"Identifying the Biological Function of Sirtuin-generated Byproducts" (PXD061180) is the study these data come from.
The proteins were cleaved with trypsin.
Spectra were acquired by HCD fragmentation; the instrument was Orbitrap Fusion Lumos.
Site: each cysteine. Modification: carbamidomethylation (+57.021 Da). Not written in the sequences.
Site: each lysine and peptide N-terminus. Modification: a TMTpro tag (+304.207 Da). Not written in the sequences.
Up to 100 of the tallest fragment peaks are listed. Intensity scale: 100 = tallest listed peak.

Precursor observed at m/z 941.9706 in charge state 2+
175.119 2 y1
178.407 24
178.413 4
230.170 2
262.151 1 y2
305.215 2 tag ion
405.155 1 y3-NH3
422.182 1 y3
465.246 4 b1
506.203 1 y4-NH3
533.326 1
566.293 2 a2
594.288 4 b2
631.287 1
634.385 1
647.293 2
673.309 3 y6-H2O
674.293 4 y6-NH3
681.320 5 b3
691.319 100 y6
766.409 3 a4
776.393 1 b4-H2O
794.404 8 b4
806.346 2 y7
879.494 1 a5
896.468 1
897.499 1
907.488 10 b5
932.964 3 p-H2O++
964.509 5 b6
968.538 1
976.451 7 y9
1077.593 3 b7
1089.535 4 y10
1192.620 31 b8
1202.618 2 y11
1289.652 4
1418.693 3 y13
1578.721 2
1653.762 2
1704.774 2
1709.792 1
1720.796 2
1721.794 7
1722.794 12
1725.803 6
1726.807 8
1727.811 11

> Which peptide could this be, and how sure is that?
CESLLGLDPATCSR - 0.99